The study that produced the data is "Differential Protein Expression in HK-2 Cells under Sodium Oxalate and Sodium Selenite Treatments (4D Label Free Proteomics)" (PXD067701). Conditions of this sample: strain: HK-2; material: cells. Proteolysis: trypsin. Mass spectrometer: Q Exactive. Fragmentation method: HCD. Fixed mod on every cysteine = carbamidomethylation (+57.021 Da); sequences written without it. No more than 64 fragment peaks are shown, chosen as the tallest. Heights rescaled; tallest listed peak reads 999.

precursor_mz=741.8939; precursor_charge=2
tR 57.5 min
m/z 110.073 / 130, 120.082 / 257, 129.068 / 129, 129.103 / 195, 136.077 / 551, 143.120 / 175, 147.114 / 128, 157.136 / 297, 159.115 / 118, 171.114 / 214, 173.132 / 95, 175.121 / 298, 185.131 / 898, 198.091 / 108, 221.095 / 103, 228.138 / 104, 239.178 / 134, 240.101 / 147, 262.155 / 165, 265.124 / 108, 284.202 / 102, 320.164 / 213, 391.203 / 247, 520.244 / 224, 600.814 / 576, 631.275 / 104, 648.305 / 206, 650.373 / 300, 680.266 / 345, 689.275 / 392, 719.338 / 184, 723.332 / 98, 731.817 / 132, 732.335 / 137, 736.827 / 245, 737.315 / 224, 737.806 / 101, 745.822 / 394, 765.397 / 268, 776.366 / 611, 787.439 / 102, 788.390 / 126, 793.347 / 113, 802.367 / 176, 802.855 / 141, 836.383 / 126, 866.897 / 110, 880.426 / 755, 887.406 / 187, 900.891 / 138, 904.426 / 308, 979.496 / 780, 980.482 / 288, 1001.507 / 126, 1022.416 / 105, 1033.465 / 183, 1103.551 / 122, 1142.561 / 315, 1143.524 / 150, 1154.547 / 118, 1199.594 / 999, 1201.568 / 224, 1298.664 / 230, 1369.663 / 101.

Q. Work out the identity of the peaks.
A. 175.121 (y1+ +R), 650.373 (y5+), 765.397 (y6+ +D), 880.426 (y7+ +D), 979.496 (y8+ +V), 1142.561 (y9+ +Y), 1199.594 (y10+ +G), 1298.664 (y11+ +V), 185.131 (b2+ +IA), 284.202 (b3+ +V), 157.136 (a2+), 228.138 (internal-AVG), 320.164 (internal-VGY), 391.203 (internal-AVGY), 120.082 (imm F), 136.077 (imm Y)

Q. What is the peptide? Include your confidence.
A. IAVGYVDDTQFVR
Confidence: near certain, 99%

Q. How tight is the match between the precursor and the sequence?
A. The expected m/z is 741.8830, making the error +14.7 ppm.

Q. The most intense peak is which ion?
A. m/z 1199.594 is identified as y10+, representing the last 10 residues (GYVDDTQFVR), charge 1+.

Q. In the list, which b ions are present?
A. b2 and b3.